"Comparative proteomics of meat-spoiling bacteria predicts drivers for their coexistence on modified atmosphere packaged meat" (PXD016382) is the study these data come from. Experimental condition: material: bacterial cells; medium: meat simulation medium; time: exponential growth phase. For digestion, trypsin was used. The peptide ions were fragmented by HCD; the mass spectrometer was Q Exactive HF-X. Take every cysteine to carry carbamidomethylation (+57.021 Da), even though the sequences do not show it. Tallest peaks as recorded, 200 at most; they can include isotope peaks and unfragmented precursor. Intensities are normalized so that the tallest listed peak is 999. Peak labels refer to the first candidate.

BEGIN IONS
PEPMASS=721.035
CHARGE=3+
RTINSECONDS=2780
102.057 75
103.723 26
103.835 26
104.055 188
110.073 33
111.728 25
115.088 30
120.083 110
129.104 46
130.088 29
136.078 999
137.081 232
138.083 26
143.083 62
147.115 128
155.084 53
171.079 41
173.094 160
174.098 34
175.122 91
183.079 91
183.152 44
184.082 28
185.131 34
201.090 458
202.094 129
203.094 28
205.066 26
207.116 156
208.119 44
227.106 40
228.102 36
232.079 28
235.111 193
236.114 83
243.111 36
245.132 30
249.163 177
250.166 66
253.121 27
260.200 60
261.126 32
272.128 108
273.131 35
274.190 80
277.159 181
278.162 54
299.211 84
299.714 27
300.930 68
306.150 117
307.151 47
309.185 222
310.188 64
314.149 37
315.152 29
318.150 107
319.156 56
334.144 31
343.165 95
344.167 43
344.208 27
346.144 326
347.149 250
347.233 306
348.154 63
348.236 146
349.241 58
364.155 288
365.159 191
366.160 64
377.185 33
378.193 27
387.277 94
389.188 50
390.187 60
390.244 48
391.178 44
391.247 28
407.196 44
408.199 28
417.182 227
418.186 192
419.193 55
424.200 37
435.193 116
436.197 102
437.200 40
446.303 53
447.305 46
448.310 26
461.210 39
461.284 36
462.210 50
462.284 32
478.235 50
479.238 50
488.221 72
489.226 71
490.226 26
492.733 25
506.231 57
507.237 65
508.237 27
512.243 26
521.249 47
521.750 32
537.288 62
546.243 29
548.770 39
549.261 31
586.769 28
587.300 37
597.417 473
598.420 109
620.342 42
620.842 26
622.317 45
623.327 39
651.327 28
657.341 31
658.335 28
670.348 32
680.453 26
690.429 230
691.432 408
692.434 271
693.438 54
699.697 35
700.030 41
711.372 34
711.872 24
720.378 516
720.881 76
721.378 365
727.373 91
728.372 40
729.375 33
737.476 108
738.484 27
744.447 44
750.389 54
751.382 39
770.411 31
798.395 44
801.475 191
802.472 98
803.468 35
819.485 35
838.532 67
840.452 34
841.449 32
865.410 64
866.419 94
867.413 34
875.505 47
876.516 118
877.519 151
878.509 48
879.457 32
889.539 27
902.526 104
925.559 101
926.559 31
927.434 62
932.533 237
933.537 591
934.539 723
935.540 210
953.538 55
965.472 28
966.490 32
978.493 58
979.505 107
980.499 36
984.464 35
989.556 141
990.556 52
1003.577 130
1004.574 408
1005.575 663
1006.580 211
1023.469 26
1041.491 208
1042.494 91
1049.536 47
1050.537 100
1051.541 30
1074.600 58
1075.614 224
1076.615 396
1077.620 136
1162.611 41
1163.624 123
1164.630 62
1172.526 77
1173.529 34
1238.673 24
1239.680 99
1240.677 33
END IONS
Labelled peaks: [(175.122, "y1+"), (274.190, "y2+"), (387.277, "y3+"), (597.417, "y5+"), (299.211, "y5++"), (744.447, "y6+"), (801.475, "y7+"), (902.526, "y8+"), (989.556, "y9+"), (173.094, "b2+"), (424.200, "b4+"), (537.288, "b5+"), (651.327, "b7+"), (798.395, "b8+"), (927.434, "b9+"), (984.464, "b10+"), (492.733, "b10++"), (1041.491, "b11+"), (521.249, "b11++"), (1172.526, "b12+"), (586.769, "b12++"), (680.453, "y6-CH4SO+"), (737.476, "y7-CH4SO+"), (925.559, "y9-CH4SO+"), (155.084, "b2-H2O+"), (1023.469, "b11-H2O+"), (512.243, "b11-H2O++"), (699.697, "precursor-CH4SO+++"), (102.057, "Imm-E"), (104.055, "Imm-M"), (110.073, "Imm-H"), (120.083, "Imm-F"), (174.098, "b2+ isotope"), (299.714, "y5++ isotope"), (521.750, "b11++ isotope"), (598.420, "y5+ isotope"), (700.030, "precursor-CH4SO+++ isotope"), (738.484, "y7-CH4SO+ isotope"), (802.472, "y7+ isotope"), (926.559, "y9-CH4SO+ isotope"), (990.556, "y9+ isotope"), (1042.494, "b11+ isotope"), (1173.529, "b12+ isotope")]
Top candidate: ATNHLGGFEGGMSTGM(+15.99)PIIVR
Conf.: 0.99
Close rivals: -
Modifications: oxidation on M16
Molecular formula: C92H149N27O29S2
Theoretical neutral mass: 2160.0456 Da
Share of listed intensity explained: 17%
Further peaks fit a co-eluting peptide: YILAIDQGTTSTR (2+, m/z 719.89): b2+ 277.159, b3+ 390.244, b4+ 461.284, y7+ 750.389, y8+ 865.410, y9+ 978.493, y10+ 1049.536